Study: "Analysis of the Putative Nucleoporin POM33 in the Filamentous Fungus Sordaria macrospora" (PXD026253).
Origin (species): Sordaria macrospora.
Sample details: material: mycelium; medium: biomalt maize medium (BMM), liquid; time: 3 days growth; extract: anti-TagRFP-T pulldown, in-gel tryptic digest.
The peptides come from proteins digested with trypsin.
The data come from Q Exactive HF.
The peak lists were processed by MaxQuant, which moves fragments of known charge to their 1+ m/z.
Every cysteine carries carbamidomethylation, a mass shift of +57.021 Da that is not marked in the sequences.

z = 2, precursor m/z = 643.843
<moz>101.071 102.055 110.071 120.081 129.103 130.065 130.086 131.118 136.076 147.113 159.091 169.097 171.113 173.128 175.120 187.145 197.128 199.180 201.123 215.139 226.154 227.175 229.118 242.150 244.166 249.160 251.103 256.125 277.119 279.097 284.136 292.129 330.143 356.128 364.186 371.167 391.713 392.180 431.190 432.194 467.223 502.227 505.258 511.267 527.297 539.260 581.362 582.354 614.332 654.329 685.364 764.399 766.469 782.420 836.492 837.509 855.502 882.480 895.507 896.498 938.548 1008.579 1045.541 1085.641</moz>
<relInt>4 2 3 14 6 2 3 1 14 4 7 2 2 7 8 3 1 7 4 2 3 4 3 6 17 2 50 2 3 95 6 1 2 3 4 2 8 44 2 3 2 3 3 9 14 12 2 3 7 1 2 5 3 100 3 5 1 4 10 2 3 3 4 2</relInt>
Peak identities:
147.113  y1 +K
244.166  y2 +P
527.297  y4 +PW
614.332  y5 +S
685.364  y6 +A
782.420  y7 +P
391.713  y7++
895.507  y8 +I
1008.579  y9 +L
279.097  b2 +DY
392.180  b3 +L
505.258  b4 +I
129.103  y1-H2O
130.086  y1-NH3
226.154  y2-H2O
764.399  y7-H2O
251.103  a2
364.186  a3
169.097  int PA
199.180  int LI-CO
227.175  int LI
539.260  int PASPW
136.076  Imm-Y
159.091  Imm-W
Proposed sequence: DYLIPASPWPK
Est. probability: 99%
Chemical formula: C63H91N13O16
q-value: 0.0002
Protein match: S-adenosyl-L-methionine-dependent methyltransferase (SMACR_06301, A0A8S8Z9E5)
Position in protein: 304-314
Taxon: Sordaria macrospora